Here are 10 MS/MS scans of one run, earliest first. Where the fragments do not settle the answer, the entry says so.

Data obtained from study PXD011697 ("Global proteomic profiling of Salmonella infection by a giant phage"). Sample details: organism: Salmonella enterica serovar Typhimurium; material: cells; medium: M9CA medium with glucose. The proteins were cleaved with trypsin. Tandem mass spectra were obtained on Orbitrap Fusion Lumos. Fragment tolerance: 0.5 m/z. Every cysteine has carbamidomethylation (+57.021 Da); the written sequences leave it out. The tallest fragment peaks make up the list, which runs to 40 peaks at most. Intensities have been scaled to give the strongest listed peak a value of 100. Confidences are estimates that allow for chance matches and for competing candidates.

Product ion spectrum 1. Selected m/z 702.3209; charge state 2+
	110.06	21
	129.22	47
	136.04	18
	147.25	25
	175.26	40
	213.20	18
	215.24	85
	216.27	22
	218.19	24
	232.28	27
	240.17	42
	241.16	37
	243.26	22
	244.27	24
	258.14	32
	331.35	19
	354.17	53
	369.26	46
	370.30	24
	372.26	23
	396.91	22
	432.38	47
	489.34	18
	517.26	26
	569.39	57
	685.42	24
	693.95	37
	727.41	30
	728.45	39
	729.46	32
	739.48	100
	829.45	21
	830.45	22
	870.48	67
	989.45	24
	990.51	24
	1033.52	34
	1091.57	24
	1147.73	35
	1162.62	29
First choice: no peptide assigned
Neutral mass: 1402.627 Da

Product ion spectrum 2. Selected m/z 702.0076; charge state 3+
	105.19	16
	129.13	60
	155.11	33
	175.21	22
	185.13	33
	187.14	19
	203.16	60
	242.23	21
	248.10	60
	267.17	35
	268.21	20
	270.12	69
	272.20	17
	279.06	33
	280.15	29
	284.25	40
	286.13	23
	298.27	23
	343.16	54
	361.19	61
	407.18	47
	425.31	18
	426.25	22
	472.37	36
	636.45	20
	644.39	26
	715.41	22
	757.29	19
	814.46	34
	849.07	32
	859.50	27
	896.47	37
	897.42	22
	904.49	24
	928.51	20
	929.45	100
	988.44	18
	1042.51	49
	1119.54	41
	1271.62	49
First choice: M[Oxidation]MQPSIKPADEGSAGDIIAR via the M+1 peak - tentative; else MM[Oxidation]QPSIKPADEGSAGDIIAR via the M+1 peak - doubtful
Too few site-determining ions to place the modification firmly.
Neutral mass: 2103.001 Da (M+1 peak)
Fragment ions (top candidate): [(929.45, "b8 or b18²⁺"), (1271.62, "y13"), (407.18, "b3"), (472.37, "y4"), (279.06, "b2"), (849.07, "y17²⁺"), (859.50, "y9"), (644.39, "y6"), (175.21, "y1"), (715.41, "y7"), (636.45, "y13²⁺"), (757.29, "y15²⁺"), (988.44, "y10")]

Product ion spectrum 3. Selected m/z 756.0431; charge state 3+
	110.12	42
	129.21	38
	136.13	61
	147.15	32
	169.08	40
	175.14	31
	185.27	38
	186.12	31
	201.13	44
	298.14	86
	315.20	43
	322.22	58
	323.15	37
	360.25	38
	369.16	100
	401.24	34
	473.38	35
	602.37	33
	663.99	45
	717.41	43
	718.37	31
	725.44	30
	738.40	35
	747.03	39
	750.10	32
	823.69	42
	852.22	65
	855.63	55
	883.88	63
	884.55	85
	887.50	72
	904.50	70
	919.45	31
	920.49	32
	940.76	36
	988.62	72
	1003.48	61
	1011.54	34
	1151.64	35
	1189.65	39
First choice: QGEALGPVM[Oxidation]SQYTGIDEIGRK via the M+1 peak - confident
Modifications: oxidation on M9
Formula: C96H157N27O34S
Monoisotopic mass: 2264.1107 Da
Neutral mass: 2265.107 Da (M+1 peak)
Fragment ions: [(369.16, "b4-NH3"), (298.14, "b3-NH3"), (988.62, "y9"), (887.50, "y8"), (883.88, "y16²⁺"), (136.13, "imm(Y)"), (855.63, "y15²⁺"), (717.41, "y6"), (315.20, "b3"), (169.08, "b2-NH3"), (360.25, "y3"), (940.76, "y17²⁺"), (473.38, "y4"), (1151.64, "y10"), (602.37, "y5"), (147.15, "y1"), (750.10, "prec-H2O³⁺")]

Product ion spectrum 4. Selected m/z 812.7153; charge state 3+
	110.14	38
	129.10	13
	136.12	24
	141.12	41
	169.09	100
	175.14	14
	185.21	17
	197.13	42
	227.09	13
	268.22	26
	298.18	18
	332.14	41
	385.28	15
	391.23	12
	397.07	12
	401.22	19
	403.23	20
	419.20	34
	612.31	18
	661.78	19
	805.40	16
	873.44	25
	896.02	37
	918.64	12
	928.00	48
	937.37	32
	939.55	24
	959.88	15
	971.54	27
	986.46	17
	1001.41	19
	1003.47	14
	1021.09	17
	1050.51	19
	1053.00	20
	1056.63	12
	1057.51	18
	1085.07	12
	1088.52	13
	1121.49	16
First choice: VPAYSPEAVAEHAIGM[Dioxidation]M[Oxidation]MTLNR - doubtful; else VPAYSPEAVAEHAIGM[Dioxidation]MM[Oxidation]TLNR - doubtful; else VPAYSPEAVAEHAIGMM[Oxidation]M[Dioxidation]TLNR - doubtful
Too few site-determining ions to place the modification firmly.
Neutral mass: 2435.124 Da
Fragment ions (top candidate): [(169.09, "a2"), (197.13, "b2"), (110.14, "imm(H)"), (268.22, "b3"), (136.12, "imm(Y)"), (403.23, "a4"), (661.78, "y11²⁺ or b13²⁺"), (1001.41, "y8"), (959.88, "y17²⁺"), (385.28, "y3-NH3"), (175.14, "y1"), (1003.47, "y18²⁺"), (1085.07, "y19²⁺"), (391.23, "y6²⁺")]

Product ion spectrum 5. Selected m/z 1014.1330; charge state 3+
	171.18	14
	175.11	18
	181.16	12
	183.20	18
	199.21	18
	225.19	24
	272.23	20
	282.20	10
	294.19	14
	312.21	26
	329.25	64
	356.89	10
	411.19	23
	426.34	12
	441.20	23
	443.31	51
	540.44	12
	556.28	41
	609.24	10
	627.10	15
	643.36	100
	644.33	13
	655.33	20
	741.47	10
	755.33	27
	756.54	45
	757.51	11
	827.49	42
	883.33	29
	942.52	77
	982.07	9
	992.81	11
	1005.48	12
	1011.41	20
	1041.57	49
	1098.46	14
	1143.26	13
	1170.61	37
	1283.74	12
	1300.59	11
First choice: SHWSEQQQSSDN[Deamidated]GSPTLEVDALSLNPGR - fairly confident
Modifications: deamidation on N12
Formula: C126H194N38O50
Monoisotopic mass: 3039.3806 Da
Neutral mass: 3039.377 Da
Fragment ions: [(643.36, "y6"), (942.52, "y9"), (329.25, "y3"), (443.31, "y4"), (1041.57, "y10"), (756.54, "y7"), (827.49, "y8"), (556.28, "y5"), (1170.61, "y11"), (883.33, "b7"), (755.33, "b6"), (312.21, "y3-NH3"), (225.19, "b2"), (411.19, "b3"), (1011.41, "b8"), (175.11, "y1"), (1098.46, "b9"), (1143.26, "b21²⁺"), (644.33, "y6 M+1"), (1283.74, "y12"), (757.51, "y7 M+1"), (1300.59, "b11"), (609.24, "b5-H2O"), (741.47, "y14²⁺")]

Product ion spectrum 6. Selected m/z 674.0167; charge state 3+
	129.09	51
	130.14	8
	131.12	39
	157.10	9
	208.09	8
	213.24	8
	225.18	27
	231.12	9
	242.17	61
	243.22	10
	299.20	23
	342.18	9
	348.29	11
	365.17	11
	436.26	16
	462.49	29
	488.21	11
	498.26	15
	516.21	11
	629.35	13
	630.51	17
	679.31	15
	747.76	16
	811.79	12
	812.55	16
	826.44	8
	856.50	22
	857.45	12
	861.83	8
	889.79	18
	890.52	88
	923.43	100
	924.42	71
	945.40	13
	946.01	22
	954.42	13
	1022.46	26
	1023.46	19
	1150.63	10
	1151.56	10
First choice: IQGVETELKVPFNEAW[Dioxidation]K - fairly confident
Modifications: dioxidation on W16
Formula: C92H142N22O29
Monoisotopic mass: 2019.0313 Da
Neutral mass: 2019.028 Da
Fragment ions: [(923.43, "y7"), (924.42, "y7 M+1"), (242.17, "b2"), (129.09, "y1-H2O"), (462.49, "y7²⁺"), (225.18, "b2-NH3"), (1022.46, "y8"), (299.20, "b3"), (1023.46, "y8 M+1"), (889.79, "y15²⁺"), (747.76, "y12²⁺"), (436.26, "y3"), (679.31, "y5"), (954.42, "y16²⁺"), (811.79, "y13²⁺"), (365.17, "y2"), (1150.63, "y9"), (861.83, "y14²⁺"), (826.44, "y6")]

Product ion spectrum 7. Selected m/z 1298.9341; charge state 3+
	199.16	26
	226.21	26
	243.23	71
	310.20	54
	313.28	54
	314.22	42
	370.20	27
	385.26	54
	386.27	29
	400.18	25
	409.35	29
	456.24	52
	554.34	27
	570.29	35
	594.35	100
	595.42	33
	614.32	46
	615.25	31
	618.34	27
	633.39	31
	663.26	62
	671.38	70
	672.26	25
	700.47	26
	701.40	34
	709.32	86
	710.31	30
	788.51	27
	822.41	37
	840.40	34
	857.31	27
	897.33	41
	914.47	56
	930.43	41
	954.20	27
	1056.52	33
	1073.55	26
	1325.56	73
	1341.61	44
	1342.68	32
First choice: NQAAAMGGNVLYGVSSPSQGM[Oxidation]LSSFVPTASEMN[Deamidated]GQVYK - leaning
Neutral mass: 3893.780 Da
Fragment ions: [(594.35, "y5"), (709.32, "y6"), (1325.56, "y12"), (243.23, "b2"), (914.47, "b10"), (385.26, "b4"), (310.20, "y2"), (456.24, "b5"), (822.41, "y7-H2O"), (570.29, "b6-NH3"), (701.40, "b8"), (840.40, "y7"), (1056.52, "y9"), (595.42, "y5 M+1"), (710.31, "y6 M+1"), (409.35, "y3"), (226.21, "b2-NH3")]

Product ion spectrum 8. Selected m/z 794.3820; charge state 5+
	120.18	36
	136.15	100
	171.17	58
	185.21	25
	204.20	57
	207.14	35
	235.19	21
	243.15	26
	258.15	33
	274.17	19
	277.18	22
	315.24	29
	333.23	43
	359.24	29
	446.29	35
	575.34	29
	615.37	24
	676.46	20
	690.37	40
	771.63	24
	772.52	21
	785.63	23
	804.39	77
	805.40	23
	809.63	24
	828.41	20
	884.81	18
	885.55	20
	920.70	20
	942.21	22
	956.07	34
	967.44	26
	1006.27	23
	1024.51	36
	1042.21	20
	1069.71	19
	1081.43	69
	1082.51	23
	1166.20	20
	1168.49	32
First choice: IGSFEAALLAYVDRDHAPLM[Oxidation]QEINQSGGYNDEIEGK via the M+1 peak - fairly confident
Modifications: oxidation on M20
Formula: C172H264N46O60S
Monoisotopic mass: 3965.8742 Da
Neutral mass: 3966.874 Da (M+1 peak)
Fragment ions: [(136.15, "imm(Y)"), (804.39, "y7"), (1081.43, "y10"), (171.17, "b2"), (204.20, "y2"), (333.23, "y3"), (690.37, "y6"), (120.18, "imm(F)"), (1024.51, "y9"), (446.29, "y4"), (258.15, "b3"), (1168.49, "y11"), (315.24, "y3-H2O"), (575.34, "y5"), (967.44, "y8"), (1082.51, "y10 M+1"), (805.40, "y7 M+1"), (676.46, "b7"), (1069.71, "y19²⁺")]

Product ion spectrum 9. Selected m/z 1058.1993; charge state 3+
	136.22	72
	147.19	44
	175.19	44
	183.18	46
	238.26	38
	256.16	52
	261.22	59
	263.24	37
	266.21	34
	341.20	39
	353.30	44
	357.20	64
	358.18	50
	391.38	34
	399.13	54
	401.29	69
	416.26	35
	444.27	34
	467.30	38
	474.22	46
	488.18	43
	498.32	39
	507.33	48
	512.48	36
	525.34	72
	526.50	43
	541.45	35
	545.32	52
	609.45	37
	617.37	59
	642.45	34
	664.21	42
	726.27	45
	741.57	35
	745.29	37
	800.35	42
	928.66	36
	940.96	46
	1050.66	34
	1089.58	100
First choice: TGFYMSLIGTPEETRVADAWKAAMADVLK via the M+1 peak - tentative
Neutral mass: 3171.576 Da (M+1 peak)
Fragment ions: [(136.22, "imm(Y)"), (545.32, "y5"), (474.22, "y4"), (147.19, "y1"), (800.35, "b7"), (341.20, "y3-H2O"), (745.29, "y14²⁺")]

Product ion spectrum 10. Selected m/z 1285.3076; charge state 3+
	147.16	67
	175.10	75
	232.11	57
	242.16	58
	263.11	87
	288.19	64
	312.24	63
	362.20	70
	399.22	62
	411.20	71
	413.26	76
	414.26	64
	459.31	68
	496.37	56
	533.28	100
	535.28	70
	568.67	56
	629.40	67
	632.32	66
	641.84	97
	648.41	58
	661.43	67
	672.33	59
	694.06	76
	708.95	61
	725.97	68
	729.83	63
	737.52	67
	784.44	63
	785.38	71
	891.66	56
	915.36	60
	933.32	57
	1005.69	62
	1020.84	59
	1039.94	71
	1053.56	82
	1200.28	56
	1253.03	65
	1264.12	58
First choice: no confident match
Neutral mass: 3852.901 Da